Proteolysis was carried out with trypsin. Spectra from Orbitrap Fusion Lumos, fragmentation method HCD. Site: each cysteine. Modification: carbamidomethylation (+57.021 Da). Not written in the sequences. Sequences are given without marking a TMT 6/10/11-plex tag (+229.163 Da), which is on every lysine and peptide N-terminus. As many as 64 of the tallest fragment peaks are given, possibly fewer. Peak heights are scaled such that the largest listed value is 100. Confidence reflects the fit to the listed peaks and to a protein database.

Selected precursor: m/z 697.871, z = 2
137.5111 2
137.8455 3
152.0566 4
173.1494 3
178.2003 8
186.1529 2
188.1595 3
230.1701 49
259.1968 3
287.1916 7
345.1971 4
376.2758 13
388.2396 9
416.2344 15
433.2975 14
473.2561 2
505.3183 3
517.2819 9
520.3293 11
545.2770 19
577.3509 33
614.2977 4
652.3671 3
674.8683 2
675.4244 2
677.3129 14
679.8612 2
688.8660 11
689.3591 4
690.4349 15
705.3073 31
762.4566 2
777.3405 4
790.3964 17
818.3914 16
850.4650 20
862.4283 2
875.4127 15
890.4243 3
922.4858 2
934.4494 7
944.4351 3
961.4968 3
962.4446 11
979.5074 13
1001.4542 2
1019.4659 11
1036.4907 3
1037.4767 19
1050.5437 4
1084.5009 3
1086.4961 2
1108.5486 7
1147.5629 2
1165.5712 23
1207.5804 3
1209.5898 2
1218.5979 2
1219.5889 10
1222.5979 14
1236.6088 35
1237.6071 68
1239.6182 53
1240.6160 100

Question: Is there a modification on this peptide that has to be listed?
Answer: No modifications to list.

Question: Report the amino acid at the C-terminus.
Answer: Lysine (K).

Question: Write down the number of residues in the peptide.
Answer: Residue count: 9.

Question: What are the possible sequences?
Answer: GEECLGSGK
Estimated probability: 99%
Also possible: none in contention

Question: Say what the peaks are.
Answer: intact tag at 230.1701 | a1 at 259.1968 | b1 at 287.1916 | y1 at 376.2758 | a2 at 388.2396 | b2 at 416.2344 | y2 at 433.2975 | a3 at 517.2819 | y3 at 520.3293 | b3 at 545.2770 | y4 at 577.3509 | a4 at 677.3129 | parent-H2O++ at 688.8660 | parent-NH3++ at 689.3591 | y5 at 690.4349 | b4 at 705.3073 | a5 at 790.3964 | b5 at 818.3914 | y6 at 850.4650 | b6 at 875.4127 | a7 at 934.4494 | b7-H2O at 944.4351 | y7-H2O at 961.4968 | b7 at 962.4446 | y7 at 979.5074 | b8-H2O at 1001.4542 | b8 at 1019.4659 | y8 at 1108.5486

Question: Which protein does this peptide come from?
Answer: Mitochondrial tRNA-specific 2-thiouridylase 1 (Trmu, Q9DAT5), residues 374 to 382.

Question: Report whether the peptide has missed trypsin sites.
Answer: Zero.

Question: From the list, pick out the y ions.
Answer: y1, y2, y3, y4, y5, y6, y7 and y8.